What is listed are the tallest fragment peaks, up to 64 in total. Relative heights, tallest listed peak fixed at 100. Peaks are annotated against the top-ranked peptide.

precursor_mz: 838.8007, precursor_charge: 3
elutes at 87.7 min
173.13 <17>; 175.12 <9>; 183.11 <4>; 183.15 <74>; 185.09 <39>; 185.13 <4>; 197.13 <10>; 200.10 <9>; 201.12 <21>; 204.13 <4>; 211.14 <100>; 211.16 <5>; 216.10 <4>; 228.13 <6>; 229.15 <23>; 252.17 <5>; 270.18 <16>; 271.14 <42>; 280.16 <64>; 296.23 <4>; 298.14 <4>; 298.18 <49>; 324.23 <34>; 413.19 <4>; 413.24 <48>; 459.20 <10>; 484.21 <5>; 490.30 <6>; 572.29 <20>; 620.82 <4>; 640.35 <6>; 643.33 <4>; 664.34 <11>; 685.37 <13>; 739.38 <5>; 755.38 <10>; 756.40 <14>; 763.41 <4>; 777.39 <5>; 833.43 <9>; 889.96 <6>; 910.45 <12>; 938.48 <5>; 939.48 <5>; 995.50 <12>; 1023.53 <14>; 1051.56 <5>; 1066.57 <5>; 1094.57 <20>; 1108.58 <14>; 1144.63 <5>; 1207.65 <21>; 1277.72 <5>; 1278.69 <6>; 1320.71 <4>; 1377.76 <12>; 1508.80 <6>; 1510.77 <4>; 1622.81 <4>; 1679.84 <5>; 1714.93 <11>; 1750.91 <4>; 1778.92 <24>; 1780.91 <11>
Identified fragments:
229.15 y2 +LP
413.24 y4 +PS
271.14 b3 +AAQ
459.20 b5 +MG
572.29 b6 +I
685.37 b7 +L
756.40 b8 +A
755.38 b14^2
1622.81 b15 +L
1679.84 b16 +G
1778.92 b17 +V
889.96 b17^2
938.48 b18^2 +P
1051.56 b20^2 +II
211.14 y2-H2O
298.18 y3-H2O
739.38 b8-NH3
1714.93 b17-CH4SO
270.18 int(LGV)
324.23 int(PII)
Likeliest peptide: AAQMGILALM[+15.9949]VHEQLGVPIIPSLP
Estimated confidence: near certain, 99%
Also possible: nothing close
Modified residues: oxidation on M10
Calculated monoisotopic mass: 2513.3750 Da
Mass error: +2.1 ppm
Source protein: Uncharacterized protein (PTTT1_LOCUS15334, A0A8J9T9Z0)
Position in protein: 134-157
Organism: Phaeodactylum tricornutum
Observed mass: 2513.380 Da
Stretches of unproven order: A1-Q3, M4-G5, L9-Q14, P21-S22, L23-P24

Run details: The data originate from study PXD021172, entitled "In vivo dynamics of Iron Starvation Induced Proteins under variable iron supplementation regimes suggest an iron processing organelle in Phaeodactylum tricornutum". The analysed material came from Phaeodactylum tricornutum. Conditions of this sample: material: cells. The enzyme used for digestion was trypsin. Run on Q Exactive Plus.